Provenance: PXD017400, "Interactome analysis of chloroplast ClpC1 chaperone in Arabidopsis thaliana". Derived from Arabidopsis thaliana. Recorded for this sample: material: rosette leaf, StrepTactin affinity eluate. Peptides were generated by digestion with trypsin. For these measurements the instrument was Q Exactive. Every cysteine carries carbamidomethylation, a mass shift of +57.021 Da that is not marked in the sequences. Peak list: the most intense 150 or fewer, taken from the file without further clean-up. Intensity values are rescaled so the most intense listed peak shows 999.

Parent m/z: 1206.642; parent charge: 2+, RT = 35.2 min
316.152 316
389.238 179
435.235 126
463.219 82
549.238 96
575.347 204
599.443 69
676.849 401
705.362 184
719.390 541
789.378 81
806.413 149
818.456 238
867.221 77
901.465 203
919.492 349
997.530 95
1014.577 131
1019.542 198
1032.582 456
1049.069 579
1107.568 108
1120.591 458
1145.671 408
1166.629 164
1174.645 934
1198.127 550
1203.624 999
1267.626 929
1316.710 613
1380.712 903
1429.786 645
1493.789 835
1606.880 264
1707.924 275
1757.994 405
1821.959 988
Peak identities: 389.238 [y3 +IEK], 575.347 [y5 +SV], 719.390 [y7 +GS], 818.456 [y8 +V], 1019.542 [y10 +SN], 1120.591 [y11 +T], 1267.626 [y12 +M[Oxidation]], 1380.712 [y13 +I], 1493.789 [y14 +L], 1606.880 [y15 +L], 1707.924 [y16 +T], 1821.959 [y17 +N], 1049.069 [y19(2+) +FK], 316.152 [b3 +TVD], 463.219 [b4 +F], 705.362 [b6 +KN], 806.413 [b7 +T], 919.492 [b8 +L], 1032.582 [b9 +L], 1145.671 [b10 +I], 1203.624 [y12-64], 1316.710 [y13-64], 789.378 [b7-17], 901.465 [b8-18], 1014.577 [b9-18], 1174.645 [precursor-64(2+)], 1198.127 [precursor-17(2+)]
Ranked matches:
1. TVDFKNTLLIM[Oxidation]TSNVGSSVIEK, 0.99
Modifications: oxidation on M11
Molecular formula: C105H178N26O36S
Share of listed intensity explained: 85%
Cleavages seen: 14 of 21
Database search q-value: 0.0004